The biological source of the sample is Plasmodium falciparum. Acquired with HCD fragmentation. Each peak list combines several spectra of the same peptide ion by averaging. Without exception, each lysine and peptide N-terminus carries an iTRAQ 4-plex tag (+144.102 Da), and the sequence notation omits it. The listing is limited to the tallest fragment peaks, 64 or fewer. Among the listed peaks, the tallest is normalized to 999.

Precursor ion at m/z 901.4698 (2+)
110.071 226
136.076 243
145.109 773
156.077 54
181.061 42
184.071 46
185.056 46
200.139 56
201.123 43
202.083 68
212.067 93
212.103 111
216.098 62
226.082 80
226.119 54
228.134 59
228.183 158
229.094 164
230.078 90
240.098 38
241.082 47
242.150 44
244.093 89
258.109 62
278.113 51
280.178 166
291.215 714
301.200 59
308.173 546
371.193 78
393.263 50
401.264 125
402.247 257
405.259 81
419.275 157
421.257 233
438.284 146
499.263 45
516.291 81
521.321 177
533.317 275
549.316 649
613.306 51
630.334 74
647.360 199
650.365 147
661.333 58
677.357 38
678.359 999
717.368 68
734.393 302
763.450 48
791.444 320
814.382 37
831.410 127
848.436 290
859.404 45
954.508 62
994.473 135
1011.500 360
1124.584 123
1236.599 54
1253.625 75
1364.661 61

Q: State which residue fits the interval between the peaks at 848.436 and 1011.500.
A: The spacing comes out at 163.064. That corresponds to tyrosine (Y), residue mass 163.063.

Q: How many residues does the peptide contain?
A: The peptide is 12 residues long.

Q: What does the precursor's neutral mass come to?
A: 1800.925 Da, the result of (m/z minus 1.00728) times 2.

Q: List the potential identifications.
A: YLQEIYNSNNQK
Confidence: 0.99

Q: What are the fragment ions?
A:
b_4	678.359
tag ion	145.109
y_1	291.215
b_3	549.316
b_1	308.173
y_7	1011.500
b_5	791.444
y_5	734.393
y_6	848.436
y_3	533.317
y_2-NH3	402.247
Y immonium	136.076
b_2	421.257
y_4	647.360
a_3	521.321
a_1	280.178
internal-NN	229.094
y_2	419.275
a_4	650.365
y_7-NH3	994.473
y_6-NH3	831.410
y_2-H2O	401.264
y_8	1124.584
y_3-NH3	516.291
internal-LQE	371.193
y_9	1253.625
y_4-NH3	630.334
internal-NS	202.083
y_5-NH3	717.368
internal-QE	258.109
b_6	954.508
y_10-NH3	1364.661
b_4-NH3	661.333
y_9-NH3	1236.599
internal-YN	278.113
a_2	393.263
a_5	763.450
internal-NS-H2O	184.071
internal-LQ	242.150
internal-QE-H2O	240.098

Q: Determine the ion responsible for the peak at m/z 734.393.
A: The peak at m/z 734.393 is assigned to y_5, which represents the last 5 residues (SNNQK), charge 1+.

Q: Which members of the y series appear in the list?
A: y1, y2, y3, y4, y5, y6, y7, y8 and y9.